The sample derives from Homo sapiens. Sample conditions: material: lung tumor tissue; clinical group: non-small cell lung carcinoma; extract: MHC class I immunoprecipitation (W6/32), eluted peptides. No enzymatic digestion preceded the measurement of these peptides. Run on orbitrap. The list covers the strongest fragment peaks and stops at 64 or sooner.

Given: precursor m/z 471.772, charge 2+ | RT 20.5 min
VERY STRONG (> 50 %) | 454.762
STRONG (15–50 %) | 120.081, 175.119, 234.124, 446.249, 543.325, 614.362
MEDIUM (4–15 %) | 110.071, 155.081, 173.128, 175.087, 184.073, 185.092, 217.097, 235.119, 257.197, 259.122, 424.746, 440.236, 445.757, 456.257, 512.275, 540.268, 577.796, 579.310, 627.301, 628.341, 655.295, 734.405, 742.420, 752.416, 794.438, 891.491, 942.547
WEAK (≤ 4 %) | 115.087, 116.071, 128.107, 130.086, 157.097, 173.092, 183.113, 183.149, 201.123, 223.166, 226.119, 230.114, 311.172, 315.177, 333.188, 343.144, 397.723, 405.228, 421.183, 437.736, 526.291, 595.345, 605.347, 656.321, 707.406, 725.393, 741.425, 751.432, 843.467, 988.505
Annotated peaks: [(175.119, "y1 +R"), (333.188, "y3 +SA"), (543.325, "y5 +PI"), (614.362, "y6 +A"), (742.420, "y7 +Q"), (843.467, "y8 +T"), (201.123, "b2 +VT"), (315.177, "y3-18"), (725.393, "y7-17"), (183.113, "b2-18"), (311.172, "b3-18"), (173.128, "a2")]
Ranking:
1) VTQAPISAR (0.99)
Mods: none; Molecular formula: C40H71N13O13; Explained intensity: 21%; Species: Homo sapiens; Neutral mass: 941.529 Da